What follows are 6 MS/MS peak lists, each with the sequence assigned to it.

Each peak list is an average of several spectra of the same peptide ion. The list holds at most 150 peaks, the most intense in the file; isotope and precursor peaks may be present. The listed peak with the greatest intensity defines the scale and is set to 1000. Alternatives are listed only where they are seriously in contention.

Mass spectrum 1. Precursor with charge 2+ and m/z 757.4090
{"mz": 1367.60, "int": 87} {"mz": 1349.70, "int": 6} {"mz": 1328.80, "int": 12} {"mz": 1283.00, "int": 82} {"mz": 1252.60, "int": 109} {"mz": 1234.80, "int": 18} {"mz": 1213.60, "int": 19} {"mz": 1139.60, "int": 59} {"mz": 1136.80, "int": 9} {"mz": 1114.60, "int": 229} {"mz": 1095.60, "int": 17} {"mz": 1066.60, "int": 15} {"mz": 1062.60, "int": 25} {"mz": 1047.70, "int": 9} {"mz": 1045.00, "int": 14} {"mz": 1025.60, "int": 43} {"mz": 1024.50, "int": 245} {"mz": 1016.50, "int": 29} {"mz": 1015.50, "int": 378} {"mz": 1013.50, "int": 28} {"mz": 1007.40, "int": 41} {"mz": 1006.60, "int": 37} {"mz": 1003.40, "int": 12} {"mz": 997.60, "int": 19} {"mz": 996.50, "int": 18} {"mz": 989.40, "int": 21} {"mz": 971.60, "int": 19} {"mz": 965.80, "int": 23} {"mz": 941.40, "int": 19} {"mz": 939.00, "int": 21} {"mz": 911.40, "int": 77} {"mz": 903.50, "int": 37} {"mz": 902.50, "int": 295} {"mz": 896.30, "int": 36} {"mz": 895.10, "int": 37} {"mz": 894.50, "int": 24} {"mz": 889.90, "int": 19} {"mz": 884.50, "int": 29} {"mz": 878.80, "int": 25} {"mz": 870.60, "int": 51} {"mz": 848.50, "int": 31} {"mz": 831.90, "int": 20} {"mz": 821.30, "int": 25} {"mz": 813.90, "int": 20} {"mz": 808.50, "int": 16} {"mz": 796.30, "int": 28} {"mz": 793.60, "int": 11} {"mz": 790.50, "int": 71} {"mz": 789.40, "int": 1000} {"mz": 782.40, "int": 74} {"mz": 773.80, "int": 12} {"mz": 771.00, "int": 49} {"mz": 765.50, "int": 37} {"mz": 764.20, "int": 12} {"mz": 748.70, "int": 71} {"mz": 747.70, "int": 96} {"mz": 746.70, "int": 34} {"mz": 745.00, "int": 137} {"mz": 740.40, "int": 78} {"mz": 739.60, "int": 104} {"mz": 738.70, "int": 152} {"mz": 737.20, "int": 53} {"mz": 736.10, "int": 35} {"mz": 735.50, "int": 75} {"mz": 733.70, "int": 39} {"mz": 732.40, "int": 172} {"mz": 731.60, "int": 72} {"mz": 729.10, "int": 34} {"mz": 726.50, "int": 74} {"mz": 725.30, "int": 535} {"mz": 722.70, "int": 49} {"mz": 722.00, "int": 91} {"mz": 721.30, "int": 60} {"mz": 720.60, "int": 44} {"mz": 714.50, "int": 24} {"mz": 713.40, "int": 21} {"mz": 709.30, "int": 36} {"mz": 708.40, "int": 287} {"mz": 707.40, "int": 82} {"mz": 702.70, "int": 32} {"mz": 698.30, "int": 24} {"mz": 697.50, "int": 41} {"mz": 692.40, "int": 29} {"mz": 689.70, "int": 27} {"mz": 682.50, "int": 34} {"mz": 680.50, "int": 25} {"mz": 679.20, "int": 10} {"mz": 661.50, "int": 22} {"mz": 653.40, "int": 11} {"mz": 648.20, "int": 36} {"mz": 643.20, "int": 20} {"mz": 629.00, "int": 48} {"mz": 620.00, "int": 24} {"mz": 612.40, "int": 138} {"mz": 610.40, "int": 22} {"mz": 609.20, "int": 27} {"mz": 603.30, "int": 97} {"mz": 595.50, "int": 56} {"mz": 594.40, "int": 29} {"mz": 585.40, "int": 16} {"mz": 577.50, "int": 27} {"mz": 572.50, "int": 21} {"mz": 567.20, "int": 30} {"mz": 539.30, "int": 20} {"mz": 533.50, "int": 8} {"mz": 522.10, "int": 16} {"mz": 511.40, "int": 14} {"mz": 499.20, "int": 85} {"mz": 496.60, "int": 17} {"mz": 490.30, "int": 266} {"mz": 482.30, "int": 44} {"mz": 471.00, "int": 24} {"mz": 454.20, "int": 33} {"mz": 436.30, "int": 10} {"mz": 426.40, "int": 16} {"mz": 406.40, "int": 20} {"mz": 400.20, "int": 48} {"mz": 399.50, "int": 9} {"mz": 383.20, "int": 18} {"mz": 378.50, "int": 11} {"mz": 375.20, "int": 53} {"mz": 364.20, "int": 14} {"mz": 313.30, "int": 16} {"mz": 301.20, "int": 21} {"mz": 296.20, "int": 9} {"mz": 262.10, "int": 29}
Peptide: GENVVLLGELDLDK
Posterior probability: 99%
Explained peaks:
* 262.10 = y2
* 301.20 = b3
* 375.20 = y3
* 400.20 = b4
* 482.30 = b5-17
* 490.30 = y4
* 499.20 = b5
* 603.30 = y5
* 612.40 = b6
* 707.40 = b7-18
* 708.40 = b7-17
* 709.30 = b7-17 isotope
* 725.30 = b7
* 732.40 = y6
* 782.40 = b8
* 789.40 = y7
* 790.50 = y7 isotope
* 884.50 = y8-18
* 894.50 = b9-17
* 902.50 = y8
* 903.50 = y8 isotope
* 911.40 = b9
* 1006.60 = b10-18
* 1015.50 = y9
* 1016.50 = y9 isotope
* 1024.50 = b10
* 1025.60 = b10 isotope
* 1114.60 = y10
* 1139.60 = b11
* 1252.60 = b12
* 1367.60 = b13

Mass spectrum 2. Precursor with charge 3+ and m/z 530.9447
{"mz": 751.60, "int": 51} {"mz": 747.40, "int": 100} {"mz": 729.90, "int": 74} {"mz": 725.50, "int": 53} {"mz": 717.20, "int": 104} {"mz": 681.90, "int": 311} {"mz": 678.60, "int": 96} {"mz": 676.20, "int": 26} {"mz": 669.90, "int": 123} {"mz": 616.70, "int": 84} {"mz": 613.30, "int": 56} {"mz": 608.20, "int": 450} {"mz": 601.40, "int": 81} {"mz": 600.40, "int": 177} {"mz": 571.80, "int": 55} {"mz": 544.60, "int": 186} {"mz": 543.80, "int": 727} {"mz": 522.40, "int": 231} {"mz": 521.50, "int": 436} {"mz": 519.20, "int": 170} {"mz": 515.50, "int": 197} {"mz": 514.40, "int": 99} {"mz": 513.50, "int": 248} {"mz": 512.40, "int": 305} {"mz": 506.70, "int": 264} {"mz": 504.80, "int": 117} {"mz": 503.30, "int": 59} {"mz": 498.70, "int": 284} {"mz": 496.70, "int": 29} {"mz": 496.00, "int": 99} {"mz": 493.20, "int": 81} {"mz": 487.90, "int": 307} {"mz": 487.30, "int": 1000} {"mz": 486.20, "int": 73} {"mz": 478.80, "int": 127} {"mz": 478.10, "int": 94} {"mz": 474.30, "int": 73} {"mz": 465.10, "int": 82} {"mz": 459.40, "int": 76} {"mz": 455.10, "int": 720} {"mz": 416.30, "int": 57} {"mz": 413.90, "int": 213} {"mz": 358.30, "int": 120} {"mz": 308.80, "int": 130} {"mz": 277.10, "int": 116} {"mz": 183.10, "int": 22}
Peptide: EVFEIM[+15.9949]PLSEKPR
Posterior probability: 99%
Explained peaks:
* 308.80 = y5^2
* 413.90 = y7^2
* 455.10 = y11^3
* 487.30 = y8^2
* 543.80 = y9^2
* 600.40 = b5-18
* 601.40 = b5-18 isotope
* 608.20 = y10^2
* 681.90 = y11^2

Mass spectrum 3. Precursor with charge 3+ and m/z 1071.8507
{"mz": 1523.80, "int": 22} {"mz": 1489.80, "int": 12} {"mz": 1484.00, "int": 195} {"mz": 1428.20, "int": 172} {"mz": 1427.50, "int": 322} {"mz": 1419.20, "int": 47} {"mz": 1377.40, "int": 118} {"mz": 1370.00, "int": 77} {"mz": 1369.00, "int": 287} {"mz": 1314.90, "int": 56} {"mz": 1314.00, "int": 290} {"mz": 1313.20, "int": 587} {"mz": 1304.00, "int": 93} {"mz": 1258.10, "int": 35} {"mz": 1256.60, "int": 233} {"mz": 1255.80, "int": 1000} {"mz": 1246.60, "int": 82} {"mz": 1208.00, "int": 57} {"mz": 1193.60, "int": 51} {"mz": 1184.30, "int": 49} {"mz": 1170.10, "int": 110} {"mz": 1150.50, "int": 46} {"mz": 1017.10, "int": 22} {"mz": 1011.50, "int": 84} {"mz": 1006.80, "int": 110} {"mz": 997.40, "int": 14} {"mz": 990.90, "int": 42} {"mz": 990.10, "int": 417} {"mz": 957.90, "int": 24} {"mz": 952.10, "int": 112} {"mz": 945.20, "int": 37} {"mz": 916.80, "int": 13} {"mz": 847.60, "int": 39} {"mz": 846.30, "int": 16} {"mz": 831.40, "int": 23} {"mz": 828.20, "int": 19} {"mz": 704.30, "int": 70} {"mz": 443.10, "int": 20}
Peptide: FVITQDPDWVTSTYQSIESAVDHYVGQK
Posterior probability: 90%
Explained peaks:
* 704.30 = b6
* 952.10 = y25^3
* 990.10 = y26^3
* 1006.80 = y18^2
* 1246.60 = y22-18^2
* 1255.80 = y22^2
* 1304.00 = y23-18^2
* 1313.20 = y23^2
* 1377.40 = y24^2
* 1427.50 = y25^2
* 1484.00 = y26^2

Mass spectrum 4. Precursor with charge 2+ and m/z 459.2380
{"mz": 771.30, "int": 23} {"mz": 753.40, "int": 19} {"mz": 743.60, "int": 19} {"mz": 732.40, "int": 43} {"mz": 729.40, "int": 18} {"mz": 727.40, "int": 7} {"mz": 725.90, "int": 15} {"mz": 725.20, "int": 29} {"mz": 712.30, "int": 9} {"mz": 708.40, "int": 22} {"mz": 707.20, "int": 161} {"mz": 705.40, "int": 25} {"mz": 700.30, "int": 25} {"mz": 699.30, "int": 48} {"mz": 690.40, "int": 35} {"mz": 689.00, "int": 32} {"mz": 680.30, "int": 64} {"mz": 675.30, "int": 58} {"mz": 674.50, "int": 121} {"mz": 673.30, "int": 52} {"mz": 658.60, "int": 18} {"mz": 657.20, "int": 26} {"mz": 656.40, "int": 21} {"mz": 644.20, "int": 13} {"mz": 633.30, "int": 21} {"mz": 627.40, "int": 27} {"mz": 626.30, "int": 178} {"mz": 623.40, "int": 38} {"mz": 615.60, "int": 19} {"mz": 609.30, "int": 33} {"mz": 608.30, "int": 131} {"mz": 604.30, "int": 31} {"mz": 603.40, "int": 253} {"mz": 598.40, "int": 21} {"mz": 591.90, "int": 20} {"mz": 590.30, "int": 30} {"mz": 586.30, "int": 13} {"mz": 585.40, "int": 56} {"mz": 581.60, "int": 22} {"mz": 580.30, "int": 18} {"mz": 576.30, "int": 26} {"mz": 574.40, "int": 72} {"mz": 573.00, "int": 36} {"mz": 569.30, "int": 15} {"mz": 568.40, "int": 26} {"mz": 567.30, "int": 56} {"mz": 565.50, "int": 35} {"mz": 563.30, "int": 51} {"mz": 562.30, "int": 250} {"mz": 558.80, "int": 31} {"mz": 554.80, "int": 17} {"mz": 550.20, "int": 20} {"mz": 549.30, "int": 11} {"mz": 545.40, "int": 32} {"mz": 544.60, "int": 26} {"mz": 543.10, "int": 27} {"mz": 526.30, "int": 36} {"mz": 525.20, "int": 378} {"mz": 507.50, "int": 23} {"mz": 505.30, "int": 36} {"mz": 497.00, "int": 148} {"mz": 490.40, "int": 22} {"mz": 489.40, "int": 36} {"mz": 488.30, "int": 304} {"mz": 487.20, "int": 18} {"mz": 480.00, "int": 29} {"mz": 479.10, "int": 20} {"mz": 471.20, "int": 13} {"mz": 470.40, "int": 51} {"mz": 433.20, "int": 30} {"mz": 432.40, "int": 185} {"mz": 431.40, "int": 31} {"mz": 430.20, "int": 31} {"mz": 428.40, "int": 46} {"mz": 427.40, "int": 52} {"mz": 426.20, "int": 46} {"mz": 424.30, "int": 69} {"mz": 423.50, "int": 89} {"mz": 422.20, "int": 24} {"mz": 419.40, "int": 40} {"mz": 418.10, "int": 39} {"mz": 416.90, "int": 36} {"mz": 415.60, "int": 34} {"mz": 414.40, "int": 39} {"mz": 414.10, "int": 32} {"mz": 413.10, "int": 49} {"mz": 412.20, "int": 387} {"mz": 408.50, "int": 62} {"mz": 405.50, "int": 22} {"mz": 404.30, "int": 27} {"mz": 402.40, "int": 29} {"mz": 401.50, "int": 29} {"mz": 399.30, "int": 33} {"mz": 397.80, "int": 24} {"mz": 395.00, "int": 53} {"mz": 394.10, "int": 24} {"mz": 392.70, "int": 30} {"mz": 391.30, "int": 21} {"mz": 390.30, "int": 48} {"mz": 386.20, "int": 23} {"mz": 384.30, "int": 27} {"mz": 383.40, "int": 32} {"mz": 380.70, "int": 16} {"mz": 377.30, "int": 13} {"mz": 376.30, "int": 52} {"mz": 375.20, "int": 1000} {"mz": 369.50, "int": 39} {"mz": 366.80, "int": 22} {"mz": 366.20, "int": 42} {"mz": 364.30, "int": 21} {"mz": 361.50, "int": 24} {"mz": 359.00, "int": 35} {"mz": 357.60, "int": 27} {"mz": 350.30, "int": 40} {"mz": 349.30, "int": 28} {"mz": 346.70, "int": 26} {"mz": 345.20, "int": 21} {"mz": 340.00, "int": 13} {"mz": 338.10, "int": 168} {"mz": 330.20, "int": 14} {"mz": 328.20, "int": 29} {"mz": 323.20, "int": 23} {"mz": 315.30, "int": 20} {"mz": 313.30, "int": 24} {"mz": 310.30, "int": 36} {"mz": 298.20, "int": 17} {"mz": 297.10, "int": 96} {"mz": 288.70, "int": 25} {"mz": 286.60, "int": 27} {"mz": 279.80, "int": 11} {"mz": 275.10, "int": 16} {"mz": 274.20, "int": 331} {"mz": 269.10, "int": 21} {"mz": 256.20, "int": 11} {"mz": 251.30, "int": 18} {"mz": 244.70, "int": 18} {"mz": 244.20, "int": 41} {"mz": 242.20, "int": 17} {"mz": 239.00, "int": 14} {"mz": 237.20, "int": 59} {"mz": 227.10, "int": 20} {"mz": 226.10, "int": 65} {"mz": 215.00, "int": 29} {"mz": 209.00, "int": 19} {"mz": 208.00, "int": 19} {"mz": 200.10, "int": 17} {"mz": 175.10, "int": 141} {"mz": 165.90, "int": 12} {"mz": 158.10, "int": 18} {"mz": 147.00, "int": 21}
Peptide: ENADLTVR
Posterior probability: 99%
Explained peaks:
* 175.10 = y1
* 226.10 = b2-18
* 274.20 = y2
* 297.10 = b3-18
* 338.10 = y6^2
* 375.20 = y3
* 376.30 = y3 isotope
* 412.20 = b4-18
* 430.20 = b4
* 488.30 = y4
* 489.40 = y4 isotope
* 525.20 = b5-18
* 603.40 = y5
* 604.30 = y5 isotope
* 626.30 = b6-18
* 627.40 = b6-18 isotope
* 656.40 = y6-18
* 674.50 = y6

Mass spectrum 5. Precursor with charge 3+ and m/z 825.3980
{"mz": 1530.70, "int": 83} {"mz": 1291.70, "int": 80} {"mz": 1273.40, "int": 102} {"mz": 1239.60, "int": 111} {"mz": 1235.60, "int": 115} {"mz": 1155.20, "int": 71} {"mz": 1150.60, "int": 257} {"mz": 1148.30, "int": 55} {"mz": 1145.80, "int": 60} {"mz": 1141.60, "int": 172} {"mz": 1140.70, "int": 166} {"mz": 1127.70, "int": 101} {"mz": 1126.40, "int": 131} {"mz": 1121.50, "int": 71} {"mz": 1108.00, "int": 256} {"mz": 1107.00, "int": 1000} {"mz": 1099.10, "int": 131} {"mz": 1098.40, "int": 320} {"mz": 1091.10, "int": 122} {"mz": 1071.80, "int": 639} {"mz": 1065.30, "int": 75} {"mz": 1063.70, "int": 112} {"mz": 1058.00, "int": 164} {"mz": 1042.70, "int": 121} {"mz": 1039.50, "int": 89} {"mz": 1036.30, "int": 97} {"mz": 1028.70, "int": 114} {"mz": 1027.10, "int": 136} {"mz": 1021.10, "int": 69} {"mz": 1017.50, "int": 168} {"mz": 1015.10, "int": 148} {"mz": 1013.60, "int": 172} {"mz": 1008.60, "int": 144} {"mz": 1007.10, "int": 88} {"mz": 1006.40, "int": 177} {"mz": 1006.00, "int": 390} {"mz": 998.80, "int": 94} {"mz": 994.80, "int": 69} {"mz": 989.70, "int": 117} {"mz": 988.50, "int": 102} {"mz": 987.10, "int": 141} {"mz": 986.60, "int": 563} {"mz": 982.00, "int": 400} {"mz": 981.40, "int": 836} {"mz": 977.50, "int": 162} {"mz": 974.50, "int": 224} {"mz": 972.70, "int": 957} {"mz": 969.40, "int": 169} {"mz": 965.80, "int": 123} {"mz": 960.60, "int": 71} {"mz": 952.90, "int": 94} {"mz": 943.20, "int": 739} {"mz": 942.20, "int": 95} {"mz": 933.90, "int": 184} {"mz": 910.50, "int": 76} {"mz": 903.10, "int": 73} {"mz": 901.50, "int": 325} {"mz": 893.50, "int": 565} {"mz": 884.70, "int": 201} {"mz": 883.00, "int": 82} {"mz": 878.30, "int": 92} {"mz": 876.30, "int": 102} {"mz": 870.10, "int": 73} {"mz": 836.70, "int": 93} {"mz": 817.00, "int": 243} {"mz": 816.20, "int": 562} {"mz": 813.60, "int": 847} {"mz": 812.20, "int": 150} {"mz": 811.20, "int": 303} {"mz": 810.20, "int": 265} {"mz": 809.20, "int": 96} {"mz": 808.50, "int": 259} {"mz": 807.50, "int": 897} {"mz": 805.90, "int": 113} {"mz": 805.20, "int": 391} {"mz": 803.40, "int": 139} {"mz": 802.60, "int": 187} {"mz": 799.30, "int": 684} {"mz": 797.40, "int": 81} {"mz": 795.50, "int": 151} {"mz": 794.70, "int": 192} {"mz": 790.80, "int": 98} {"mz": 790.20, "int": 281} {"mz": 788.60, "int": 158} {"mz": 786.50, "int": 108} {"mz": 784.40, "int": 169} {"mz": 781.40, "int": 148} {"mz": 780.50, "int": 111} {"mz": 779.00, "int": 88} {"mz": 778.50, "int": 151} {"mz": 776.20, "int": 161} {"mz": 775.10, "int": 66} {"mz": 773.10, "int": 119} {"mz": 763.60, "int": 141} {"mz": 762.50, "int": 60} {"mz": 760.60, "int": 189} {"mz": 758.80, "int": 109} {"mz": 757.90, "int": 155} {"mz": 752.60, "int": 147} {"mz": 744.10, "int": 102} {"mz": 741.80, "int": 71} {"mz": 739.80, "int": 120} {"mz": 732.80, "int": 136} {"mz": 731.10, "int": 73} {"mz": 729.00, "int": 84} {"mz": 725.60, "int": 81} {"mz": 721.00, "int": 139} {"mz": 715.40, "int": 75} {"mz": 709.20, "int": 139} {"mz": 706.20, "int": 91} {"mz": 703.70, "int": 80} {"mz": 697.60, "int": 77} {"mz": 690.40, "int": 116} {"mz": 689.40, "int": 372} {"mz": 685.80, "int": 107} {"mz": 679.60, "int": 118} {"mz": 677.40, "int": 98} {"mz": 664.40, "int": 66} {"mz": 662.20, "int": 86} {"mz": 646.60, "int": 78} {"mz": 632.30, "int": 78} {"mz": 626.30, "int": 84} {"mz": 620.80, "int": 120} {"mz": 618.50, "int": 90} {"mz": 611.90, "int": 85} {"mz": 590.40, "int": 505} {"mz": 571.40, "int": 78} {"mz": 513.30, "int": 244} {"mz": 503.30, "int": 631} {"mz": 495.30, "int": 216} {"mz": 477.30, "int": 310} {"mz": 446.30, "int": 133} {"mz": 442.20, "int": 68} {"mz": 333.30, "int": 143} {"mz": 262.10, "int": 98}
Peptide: EPQSAPEGSENLGNDLFVSGIASR
Posterior probability: 98%
Explained peaks:
* 262.10 = y2
* 333.30 = y3
* 442.20 = b4
* 446.30 = y4
* 495.30 = b5-18
* 503.30 = y5
* 513.30 = b5
* 590.40 = y6
* 618.50 = y12^2
* 689.40 = y7
* 690.40 = y7 isotope
* 763.60 = b15^2
* 811.20 = b16-18^2
* 893.50 = b17^2
* 943.20 = b18^2
* 981.40 = y19^2
* 986.60 = b19^2
* 1006.00 = b20-18^2
* 1015.10 = b20^2
* 1071.80 = b21^2
* 1107.00 = b22^2
* 1126.40 = b11
* 1150.60 = b23^2
* 1235.60 = y12
* 1239.60 = b12

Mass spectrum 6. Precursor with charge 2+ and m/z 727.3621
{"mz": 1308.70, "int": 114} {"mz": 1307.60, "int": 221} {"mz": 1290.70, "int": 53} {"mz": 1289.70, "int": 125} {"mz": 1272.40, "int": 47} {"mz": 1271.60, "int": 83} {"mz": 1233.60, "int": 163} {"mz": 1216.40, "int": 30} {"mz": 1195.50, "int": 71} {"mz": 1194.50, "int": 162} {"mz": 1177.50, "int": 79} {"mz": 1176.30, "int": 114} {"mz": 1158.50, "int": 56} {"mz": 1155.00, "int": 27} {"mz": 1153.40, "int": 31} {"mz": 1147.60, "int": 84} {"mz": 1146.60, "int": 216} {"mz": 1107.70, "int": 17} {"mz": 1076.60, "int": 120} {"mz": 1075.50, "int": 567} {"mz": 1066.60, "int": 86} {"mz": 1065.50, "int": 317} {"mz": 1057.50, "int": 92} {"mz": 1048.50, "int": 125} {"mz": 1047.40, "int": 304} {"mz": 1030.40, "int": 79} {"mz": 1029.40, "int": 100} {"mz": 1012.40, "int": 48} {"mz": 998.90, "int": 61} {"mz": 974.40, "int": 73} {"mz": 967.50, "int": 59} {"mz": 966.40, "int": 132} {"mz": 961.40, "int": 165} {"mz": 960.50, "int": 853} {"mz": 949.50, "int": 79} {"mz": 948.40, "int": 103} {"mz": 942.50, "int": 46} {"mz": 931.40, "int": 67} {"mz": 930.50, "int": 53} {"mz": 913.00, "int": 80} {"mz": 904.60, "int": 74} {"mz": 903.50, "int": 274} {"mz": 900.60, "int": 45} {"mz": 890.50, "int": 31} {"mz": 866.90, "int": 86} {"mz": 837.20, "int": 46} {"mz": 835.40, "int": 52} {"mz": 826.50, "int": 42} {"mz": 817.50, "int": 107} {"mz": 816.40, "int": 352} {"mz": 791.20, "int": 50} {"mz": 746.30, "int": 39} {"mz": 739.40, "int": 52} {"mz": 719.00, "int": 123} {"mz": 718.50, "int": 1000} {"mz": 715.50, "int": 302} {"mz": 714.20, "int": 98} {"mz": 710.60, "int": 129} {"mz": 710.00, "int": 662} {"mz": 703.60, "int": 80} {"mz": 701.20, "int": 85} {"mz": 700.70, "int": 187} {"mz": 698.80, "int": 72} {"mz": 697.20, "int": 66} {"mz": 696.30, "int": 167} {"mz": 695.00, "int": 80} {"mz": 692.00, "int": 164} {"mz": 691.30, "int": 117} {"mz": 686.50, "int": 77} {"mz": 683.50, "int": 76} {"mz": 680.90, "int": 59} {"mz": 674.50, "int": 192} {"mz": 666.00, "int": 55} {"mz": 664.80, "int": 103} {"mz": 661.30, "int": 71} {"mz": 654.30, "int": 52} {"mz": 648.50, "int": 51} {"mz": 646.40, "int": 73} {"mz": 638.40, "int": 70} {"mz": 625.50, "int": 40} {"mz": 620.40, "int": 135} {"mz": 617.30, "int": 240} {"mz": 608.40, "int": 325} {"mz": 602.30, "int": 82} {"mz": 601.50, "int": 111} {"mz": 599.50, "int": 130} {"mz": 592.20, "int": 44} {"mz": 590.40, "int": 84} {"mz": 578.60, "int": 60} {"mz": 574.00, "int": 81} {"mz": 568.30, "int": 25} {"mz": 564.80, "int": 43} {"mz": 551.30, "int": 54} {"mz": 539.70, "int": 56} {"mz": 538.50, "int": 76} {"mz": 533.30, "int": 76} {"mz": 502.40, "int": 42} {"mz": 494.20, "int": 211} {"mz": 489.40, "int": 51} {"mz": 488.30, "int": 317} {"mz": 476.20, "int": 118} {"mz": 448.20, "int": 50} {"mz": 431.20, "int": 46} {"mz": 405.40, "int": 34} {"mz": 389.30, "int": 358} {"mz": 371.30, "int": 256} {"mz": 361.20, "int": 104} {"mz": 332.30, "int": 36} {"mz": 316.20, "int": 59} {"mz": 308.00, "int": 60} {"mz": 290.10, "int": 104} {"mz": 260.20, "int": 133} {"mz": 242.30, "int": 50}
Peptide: GYSADGSTNLVELK
Posterior probability: 99%
Explained peaks:
* 260.20 = y2
* 290.10 = b3-18
* 361.20 = b4-18
* 371.30 = y3-18
* 389.30 = y3
* 476.20 = b5-18
* 488.30 = y4
* 489.40 = y4 isotope
* 494.20 = b5
* 551.30 = b6
* 574.00 = y11^2
* 601.50 = y5
* 608.40 = y12-18^2
* 617.30 = y12^2
* 698.80 = y13^2
* 715.50 = y6
* 718.50 = precursor-18^2
* 739.40 = b8
* 816.40 = y7
* 817.50 = y7 isotope
* 835.40 = b9-18
* 903.50 = y8
* 904.60 = y8 isotope
* 942.50 = y9-18
* 948.40 = b10-18
* 960.50 = y9
* 961.40 = y9 isotope
* 966.40 = b10
* 967.50 = b10 isotope
* 1047.40 = b11-18
* 1048.50 = b11-18 isotope
* 1057.50 = y10-18
* 1065.50 = b11
* 1066.60 = b11 isotope
* 1075.50 = y10
* 1076.60 = y10 isotope
* 1146.60 = y11
* 1147.60 = y11 isotope
* 1194.50 = b12
* 1195.50 = b12 isotope
* 1233.60 = y12
* 1307.60 = b13
* 1308.70 = b13 isotope

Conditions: Sample from Schizosaccharomyces pombe. The data were collected using CID fragmentation. Expect fragment mass errors of up to 0.5 m/z.